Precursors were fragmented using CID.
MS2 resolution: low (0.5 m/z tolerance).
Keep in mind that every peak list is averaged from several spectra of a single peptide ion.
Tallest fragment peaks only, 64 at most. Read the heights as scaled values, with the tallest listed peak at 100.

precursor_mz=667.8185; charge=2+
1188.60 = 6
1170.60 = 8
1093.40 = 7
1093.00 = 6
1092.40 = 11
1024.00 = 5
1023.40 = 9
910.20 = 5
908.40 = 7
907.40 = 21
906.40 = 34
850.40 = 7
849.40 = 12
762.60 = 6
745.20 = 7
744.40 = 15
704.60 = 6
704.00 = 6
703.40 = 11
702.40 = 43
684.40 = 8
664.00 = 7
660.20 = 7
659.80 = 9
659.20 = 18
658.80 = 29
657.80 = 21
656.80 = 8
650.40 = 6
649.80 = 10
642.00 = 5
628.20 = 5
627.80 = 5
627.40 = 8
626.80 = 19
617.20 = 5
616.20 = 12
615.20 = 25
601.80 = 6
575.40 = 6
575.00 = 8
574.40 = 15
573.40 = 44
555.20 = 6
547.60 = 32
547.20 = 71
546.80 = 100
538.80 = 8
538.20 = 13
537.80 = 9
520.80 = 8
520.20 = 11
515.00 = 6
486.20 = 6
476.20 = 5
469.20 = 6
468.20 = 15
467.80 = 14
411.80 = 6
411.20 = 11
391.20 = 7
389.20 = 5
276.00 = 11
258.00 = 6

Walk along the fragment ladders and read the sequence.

A neutral mass of 1333.622 Da follows from the precursor at m/z 667.8185 with charge 2+.

Stepping through the y ions from the C-terminus, beginning from water plus a proton (19.018):
y2 276.00: +256.98 = perhaps A + W, or E + K/Q, or R + T (order unknown)
y3 389.20: +113.20 = L/I
y4 476.20: +87.00 = S
y5 573.40: +97.20 = P
y6 702.40: +129.00 = E
y7 849.40: +147.00 = perhaps F, or M(+15.99)
y8 906.40: +57.00 = G
y9 1092.40: +186.00 = W
Remainder from the last y ion to MH+: 242.23 = perhaps E + L/I, or K/Q + N (order unknown)

Result: {242.23}WG{147.00}EPSL{256.98}, incomplete where a mass is shown. Any L could be I.

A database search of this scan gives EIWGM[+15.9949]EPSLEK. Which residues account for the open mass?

242.23: EI, 242.127 by calculation
147.00: M[+15.9949], 147.035 by calculation
256.98: EK, 257.138 by calculation
Calculated mass 1333.622 Da; observed 1333.622 Da.

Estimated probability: 99%
Identified fragments: 276.00 is y2 | 389.20 is y3 | 411.20 is b3-H2O | 468.20 is b4-H2O | 469.20 is b4-H2O 13C | 476.20 is y4 | 486.20 is b4 | 537.80 is y9-H2O++ | 546.80 is y9++ | 555.20 is y5-H2O | 573.40 is y5 | 574.40 is y5 13C | 615.20 is b5-H2O | 616.20 is b5-H2O 13C | 658.80 is precursor-H2O++ | 684.40 is y6-H2O | 702.40 is y6 | 703.40 is y6 13C | 744.40 is b6-H2O | 849.40 is y7 | 850.40 is y7 13C | 906.40 is y8 | 907.40 is y8 13C | 1092.40 is y9 | 1170.60 is b10-H2O